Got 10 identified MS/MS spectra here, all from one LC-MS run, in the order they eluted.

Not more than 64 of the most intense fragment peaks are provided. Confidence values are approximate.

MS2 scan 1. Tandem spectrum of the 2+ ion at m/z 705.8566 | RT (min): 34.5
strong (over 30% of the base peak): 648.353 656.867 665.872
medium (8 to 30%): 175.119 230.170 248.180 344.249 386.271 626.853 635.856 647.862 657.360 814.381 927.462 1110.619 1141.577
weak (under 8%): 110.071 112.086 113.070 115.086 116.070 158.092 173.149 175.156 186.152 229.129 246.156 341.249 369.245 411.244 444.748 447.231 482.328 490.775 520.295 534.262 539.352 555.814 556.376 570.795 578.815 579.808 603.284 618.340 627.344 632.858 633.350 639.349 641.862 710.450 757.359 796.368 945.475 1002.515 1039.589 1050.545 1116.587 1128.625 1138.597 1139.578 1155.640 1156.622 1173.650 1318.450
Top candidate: (+229.16)-RLGPGS(+79.97)SGGSAR, probable, 95%
Molecular formula: C51[13C]4H97N19[15N]O21P | Backbone bonds with an ion: 7 of 11 | Protein: Transmembrane protein 11, mitochondrial (TMEM11, P17152) | Location: 8-19
Peak assignments:
175.119 y1+
246.156 y2+
447.231 y5+
534.262 y6+
386.271 b1+
556.376 b3+
710.450 b5+
158.092 y1-NH3+
229.129 y2-NH3+
603.284 y7-H3PO4+
757.359 y9-H3PO4+
814.381 y10-H3PO4+
927.462 y11-H3PO4+
482.328 b2-NH3+
539.352 b3-NH3+
490.775 b9-H3PO4++
656.867 p-H3PO4++
112.086 imm(R-NH3)
230.170 cleaved tag

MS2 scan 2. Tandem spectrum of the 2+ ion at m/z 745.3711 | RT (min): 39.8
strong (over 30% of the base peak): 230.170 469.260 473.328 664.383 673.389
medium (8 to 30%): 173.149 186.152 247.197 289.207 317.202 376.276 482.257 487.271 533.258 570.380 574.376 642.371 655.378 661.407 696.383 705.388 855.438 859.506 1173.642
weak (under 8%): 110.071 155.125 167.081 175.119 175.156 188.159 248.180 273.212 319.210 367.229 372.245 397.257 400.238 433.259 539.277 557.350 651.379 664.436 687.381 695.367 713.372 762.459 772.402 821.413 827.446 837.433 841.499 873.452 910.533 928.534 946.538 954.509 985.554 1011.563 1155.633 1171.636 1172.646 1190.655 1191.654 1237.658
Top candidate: (+229.16)-SM(+15.99)S(+79.97)PTSTPK(+229.16), confident, 98%
Molecular formula: C54[13C]8H107N12[15N]2O23PS | Backbone bonds with an ion: 7 of 8 | Protein: Pre-mRNA cleavage complex 2 protein Pcf11 (PCF11, O94913) | Location: 509-517
Peak assignments:
376.276 y1+
473.328 y2+
574.376 y3+
661.407 y4+
762.459 y5+
859.506 y6+
317.202 b1+
557.350 y3-NH3+
841.499 y6-H2O+
928.534 y7-H3PO4+
400.238 b2-CH4SO+
533.258 b3-H3PO4+
289.207 a1+
696.383 p-H3PO4++
713.372 p-CH4SO++
230.170 cleaved tag

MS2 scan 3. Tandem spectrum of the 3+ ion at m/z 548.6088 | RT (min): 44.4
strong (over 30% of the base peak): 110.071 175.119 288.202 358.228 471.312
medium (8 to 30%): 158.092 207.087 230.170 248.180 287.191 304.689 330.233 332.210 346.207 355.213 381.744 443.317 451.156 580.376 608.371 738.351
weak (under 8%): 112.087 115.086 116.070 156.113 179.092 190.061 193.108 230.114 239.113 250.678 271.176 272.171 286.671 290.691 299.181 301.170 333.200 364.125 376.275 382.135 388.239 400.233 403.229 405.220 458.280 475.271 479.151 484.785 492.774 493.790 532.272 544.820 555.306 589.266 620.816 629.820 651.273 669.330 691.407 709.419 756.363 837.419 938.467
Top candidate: (+229.16)-GALHTVS(+79.97)HEDIR, confident, 98%
Molecular formula: C64[13C]4H112N20[15N]O24P | Backbone bonds with an ion: 10 of 11 | Protein: Liprin-alpha-1 (PPFIA1, Q13136) | Location: 757-768
Peak assignments:
175.119 y1+
288.202 y2+
403.229 y3+
532.272 y4+
669.330 y5+
287.191 b1+
358.228 b2+
471.312 b3+
608.371 b4+
304.689 b4++
709.419 b5+
355.213 b5++
158.092 y1-NH3+
271.176 y2-NH3+
738.351 y6-H3PO4+
837.419 y7-H3PO4+
938.467 y8-H3PO4+
691.407 b5-H2O+
346.207 b5-H2O++
629.820 b10-H3PO4++
330.233 a2+
443.317 a3+
580.376 a4+
239.113 int HT
364.125 int HED-H2O
382.135 int HED
110.071 imm(H)
112.087 imm(R-NH3)
230.170 cleaved tag

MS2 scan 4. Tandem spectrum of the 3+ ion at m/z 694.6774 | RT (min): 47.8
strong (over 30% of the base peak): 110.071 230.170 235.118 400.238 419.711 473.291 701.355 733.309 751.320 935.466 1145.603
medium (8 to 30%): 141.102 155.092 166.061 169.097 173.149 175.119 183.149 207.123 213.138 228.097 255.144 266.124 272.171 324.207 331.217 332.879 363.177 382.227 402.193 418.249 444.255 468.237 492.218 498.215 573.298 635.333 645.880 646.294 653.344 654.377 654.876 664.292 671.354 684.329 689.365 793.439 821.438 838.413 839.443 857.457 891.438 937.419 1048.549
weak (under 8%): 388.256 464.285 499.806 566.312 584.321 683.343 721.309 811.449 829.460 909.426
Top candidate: (+229.16)-TS(+79.97)PSSPAPLPHQEATPR, probable, 95%
Molecular formula: C84[13C]4H142N24[15N]O31P | Backbone bonds with an ion: 11 of 16 | Protein: Anion exchange protein 2 (SLC4A2, P04920) | Location: 169-185
Peak assignments:
175.119 y1+
272.171 y2+
444.255 y4+
573.298 y5+
701.355 y6+
838.413 y7+
419.711 y7++
935.466 y8+
468.237 y8++
1048.549 y9+
1145.603 y10+
331.217 b1+
498.215 b2+
937.419 b7+
255.144 y2-NH3+
683.343 y6-H2O+
684.329 y6-NH3+
400.238 b2-H3PO4+
584.321 b4-H3PO4+
664.292 b4-H2O+
671.354 b5-H3PO4+
751.320 b5-H2O+
839.443 b7-H3PO4+
909.426 a7+
141.102 int PA-CO
169.097 int PA
207.123 int PH-CO
235.118 int PH
266.124 int HQ
363.177 int PHQ
492.218 int PHQE
110.071 imm(H)
230.170 cleaved tag

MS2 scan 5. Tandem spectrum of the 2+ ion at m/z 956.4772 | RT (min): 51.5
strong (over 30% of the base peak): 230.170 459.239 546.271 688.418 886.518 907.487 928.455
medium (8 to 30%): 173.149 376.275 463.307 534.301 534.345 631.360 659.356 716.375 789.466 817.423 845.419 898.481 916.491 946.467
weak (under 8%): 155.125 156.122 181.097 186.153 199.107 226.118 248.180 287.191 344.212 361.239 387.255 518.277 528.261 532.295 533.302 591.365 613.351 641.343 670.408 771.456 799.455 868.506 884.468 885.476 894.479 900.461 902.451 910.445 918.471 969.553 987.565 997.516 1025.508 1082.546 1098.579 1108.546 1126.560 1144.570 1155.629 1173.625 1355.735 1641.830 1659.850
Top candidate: (+229.16)-GGDSIGET(+79.97)PTPGASK(+229.16), confident, 99%
Molecular formula: C72[13C]8H133N18[15N]2O31P | Backbone bonds with an ion: 14 of 14 | Protein: Splicing factor 3B subunit 1 (SF3B1, O75533) | Location: 319-333
Peak assignments:
376.275 y1+
463.307 y2+
534.345 y3+
591.365 y4+
688.418 y5+
789.466 y6+
886.518 y7+
287.191 b1+
344.212 b2+
459.239 b3+
546.271 b4+
659.356 b5+
716.375 b6+
845.419 b7+
670.408 y5-H2O+
771.456 y6-H2O+
868.506 y7-H2O+
969.553 y8-H3PO4+
1155.629 y10-H3PO4+
1355.735 y12-H3PO4+
528.261 b4-H2O+
641.343 b5-H2O+
928.455 b8-H3PO4+
1025.508 b9-H3PO4+
1126.560 b10-H3PO4+
518.277 a4+
631.360 a5+
817.423 a7+
907.487 p-H3PO4++
181.097 int PT-H2O
199.107 int PT
226.118 int PGA
230.170 cleaved tag

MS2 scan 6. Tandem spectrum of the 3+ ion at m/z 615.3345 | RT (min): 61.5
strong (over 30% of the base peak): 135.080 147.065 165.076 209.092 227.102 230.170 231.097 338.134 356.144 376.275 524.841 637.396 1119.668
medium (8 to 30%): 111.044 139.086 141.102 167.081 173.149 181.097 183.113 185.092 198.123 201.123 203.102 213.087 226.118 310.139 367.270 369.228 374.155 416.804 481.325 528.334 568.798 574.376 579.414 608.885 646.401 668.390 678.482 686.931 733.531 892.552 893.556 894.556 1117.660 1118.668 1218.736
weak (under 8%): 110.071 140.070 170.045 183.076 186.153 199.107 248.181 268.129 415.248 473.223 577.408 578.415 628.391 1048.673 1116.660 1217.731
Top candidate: (+42.01)-TTEVGS(+79.97)VSEVK(+229.16)K(+229.16), confident, 99%
Molecular formula: C71[13C]8H137N16[15N]2O29P | Backbone bonds with an ion: 8 of 11 | Protein: Band 4.1-like protein 2 (EPB41L2, O43491) | Location: 2-13
Peak assignments:
376.275 y1+
733.531 y2+
367.270 y2++
416.804 y3++
481.325 y4++
1048.673 y5+
524.841 y5++
574.376 y6++
374.155 b3+
473.223 b4+
608.885 y7-H3PO4++
637.396 y8-H3PO4++
686.931 y9-H3PO4++
227.102 b2-H2O+
356.144 b3-H2O+
230.170 cleaved tag

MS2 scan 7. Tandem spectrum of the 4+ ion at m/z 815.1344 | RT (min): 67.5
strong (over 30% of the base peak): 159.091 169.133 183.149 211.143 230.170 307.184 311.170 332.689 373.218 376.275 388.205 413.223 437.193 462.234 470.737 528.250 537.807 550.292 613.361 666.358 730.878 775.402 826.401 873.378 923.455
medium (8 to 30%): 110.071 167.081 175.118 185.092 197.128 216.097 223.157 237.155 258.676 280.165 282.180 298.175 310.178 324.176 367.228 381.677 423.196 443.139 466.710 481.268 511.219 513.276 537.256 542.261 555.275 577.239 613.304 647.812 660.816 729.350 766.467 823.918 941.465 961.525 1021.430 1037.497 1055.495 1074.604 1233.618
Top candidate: (+229.16)-RSAS(+79.97)PDDDLGSSNWEAADLGNEERK(+229.16), probable, 95%
Molecular formula: C126[13C]8H212N37[15N]2O53P | Backbone bonds with an ion: 8 of 24 | Protein: Small acidic protein (SMAP, O00193) | Location: 14-38
Peak assignments:
376.275 y1+
961.525 y6+
481.268 y6++
1074.604 y7+
537.807 y7++
666.358 y10++
730.878 y11++
823.918 y12++
237.155 b2++
577.239 b8++
613.361 b4-H3PO4+
307.184 b4-H3PO4++
413.223 b6-H3PO4++
470.737 b7-H3PO4++
1055.495 b8-H3PO4+
528.250 b8-H3PO4++
613.304 b10-H3PO4++
443.139 int PDDD
159.091 imm(W)
230.170 cleaved tag

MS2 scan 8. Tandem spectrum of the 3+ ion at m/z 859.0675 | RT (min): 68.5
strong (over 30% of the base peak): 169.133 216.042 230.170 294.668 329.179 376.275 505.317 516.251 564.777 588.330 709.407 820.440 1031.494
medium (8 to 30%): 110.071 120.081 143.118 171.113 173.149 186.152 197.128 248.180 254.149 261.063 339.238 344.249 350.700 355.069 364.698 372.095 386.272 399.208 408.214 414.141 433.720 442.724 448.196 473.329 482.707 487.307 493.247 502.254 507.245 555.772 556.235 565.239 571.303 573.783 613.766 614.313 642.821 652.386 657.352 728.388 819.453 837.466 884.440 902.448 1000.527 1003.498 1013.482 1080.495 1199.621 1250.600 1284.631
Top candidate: (+229.16)-RSDS(+79.97)ASSEPVGIY(+79.97)QGFEK(+229.16), confident, 98%
Molecular formula: C100[13C]8H171N25[15N]2O41P2 | Backbone bonds with an ion: 11 of 17 | Protein: Protein kinase C delta type (PRKCD, Q05655) | Location: 301-318
Peak assignments:
376.275 y1+
505.317 y2+
652.386 y3+
709.407 y4+
837.466 y5+
1080.495 y6+
1250.600 y8+
386.272 b1+
588.330 b3+
294.668 b3++
565.239 b8++
613.766 b9++
487.307 y2-H2O+
819.453 y5-H2O+
820.440 y5-NH3+
571.303 b3-NH3+
657.352 b4-H3PO4+
329.179 b4-H3PO4++
728.388 b5-H3PO4+
364.698 b5-H3PO4++
408.214 b6-H3PO4++
448.196 b6-H2O++
902.448 b7-H3PO4+
1031.494 b8-H3PO4+
516.251 b8-H3PO4++
556.235 b8-H2O++
564.777 b9-H3PO4++
614.313 b10-H3PO4++
1284.631 b11-H3PO4+
642.821 b11-H3PO4++
143.118 int GI-CO
169.133 int PV-CO
171.113 int GI
197.128 int PV
254.149 int PVG
372.095 int Y(+79.97)Q
414.141 int GIY(+79.97)
120.081 imm(F)
216.042 imm(Y(ph))
230.170 cleaved tag

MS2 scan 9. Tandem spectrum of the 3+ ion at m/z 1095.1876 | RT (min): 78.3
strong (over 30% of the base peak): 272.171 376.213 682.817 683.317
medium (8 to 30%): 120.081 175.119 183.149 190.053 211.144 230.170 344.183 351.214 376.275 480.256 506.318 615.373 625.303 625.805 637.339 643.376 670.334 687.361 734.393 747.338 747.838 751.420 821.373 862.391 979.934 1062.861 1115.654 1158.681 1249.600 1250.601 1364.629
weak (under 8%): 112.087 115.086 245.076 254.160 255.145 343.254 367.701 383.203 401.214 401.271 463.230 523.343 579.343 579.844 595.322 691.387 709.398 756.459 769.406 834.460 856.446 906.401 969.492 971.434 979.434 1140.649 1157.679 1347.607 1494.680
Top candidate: (+229.16)-GREDVSNFDDEFTSEAPILT(+79.97)PPREPR, probable, 90%
Molecular formula: C136[13C]4H217N37[15N]O51P | Backbone bonds with an ion: 9 of 25 | Protein: Serine/threonine-protein kinase N2 (PKN2, Q16513) | Location: 939-964
Peak assignments:
175.119 y1+
272.171 y2+
401.214 y3+
751.420 y6+
376.213 y6++
687.361 b4+
344.183 b4++
1249.600 b9+
625.303 b9++
1364.629 b10+
682.817 b10++
747.338 b11++
979.434 b15++
254.160 y2-H2O+
255.145 y2-NH3+
383.203 y3-H2O+
637.339 y5-NH3+
734.393 y6-NH3+
367.701 y6-NH3++
834.460 y7-H3PO4+
1157.679 y10-H3PO4+
579.343 y10-H3PO4++
670.334 b4-NH3+
769.406 b5-NH3+
969.492 b7-H2O+
1347.607 b10-NH3+
862.391 b13-H2O++
906.401 b14-NH3++
183.149 int PI-CO
211.144 int PI
245.076 int ED
351.214 int PPR
480.256 int PPRE
112.087 imm(R-NH3)
120.081 imm(F)
230.170 cleaved tag
625.805 b9++ isotope
683.317 b10++ isotope
747.838 b11++ isotope
979.934 b15++ isotope
1158.681 y10-H3PO4+ isotope
1250.601 b9+ isotope

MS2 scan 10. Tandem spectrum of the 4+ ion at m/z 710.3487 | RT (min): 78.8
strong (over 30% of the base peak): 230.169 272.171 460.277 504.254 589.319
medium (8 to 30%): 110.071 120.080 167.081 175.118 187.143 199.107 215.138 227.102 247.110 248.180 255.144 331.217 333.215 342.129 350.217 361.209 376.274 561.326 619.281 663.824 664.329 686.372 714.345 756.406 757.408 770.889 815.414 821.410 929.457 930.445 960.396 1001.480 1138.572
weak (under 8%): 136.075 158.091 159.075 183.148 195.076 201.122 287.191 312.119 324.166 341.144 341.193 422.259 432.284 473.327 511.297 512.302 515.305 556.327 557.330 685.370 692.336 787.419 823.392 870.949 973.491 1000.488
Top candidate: (+229.16)-MVEPENAVTITPLRPEDDYS(+79.97)PR, confident, 99%
Molecular formula: C117[13C]4H194N30[15N]O43PS | Backbone bonds with an ion: 9 of 21 | Protein: Protein scribble homolog (SCRIB, Q14160) | Location: 816-837
Peak assignments:
175.118 y1+
272.171 y2+
361.209 b1+
460.277 b2+
589.319 b3+
686.372 b4+
815.414 b5+
929.457 b6+
1000.488 b7+
158.091 y1-NH3+
255.144 y2-NH3+
341.193 y3-H3PO4+
504.254 y4-H3PO4+
619.281 y5-H3PO4+
960.396 y8-H3PO4+
663.824 y11-H3PO4++
714.345 y12-H3PO4++
770.889 y13-H3PO4++
821.410 y14-H3PO4++
870.949 y15-H3PO4++
333.215 a1+
432.284 a2+
561.326 a3+
787.419 a5+
187.143 int TI-CO
199.107 int TP
201.122 int VT
215.138 int TI
227.102 int EP
341.144 int PEN
342.129 int PED
136.075 imm(Y)
230.169 cleaved tag
664.329 y11-H3PO4++ isotope

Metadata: The biological material was derived from Homo sapiens. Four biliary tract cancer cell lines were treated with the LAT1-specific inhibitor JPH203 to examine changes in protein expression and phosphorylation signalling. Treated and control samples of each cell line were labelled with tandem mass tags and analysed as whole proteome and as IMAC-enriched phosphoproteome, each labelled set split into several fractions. Digestion protease: trypsin. Measured on Q Exactive.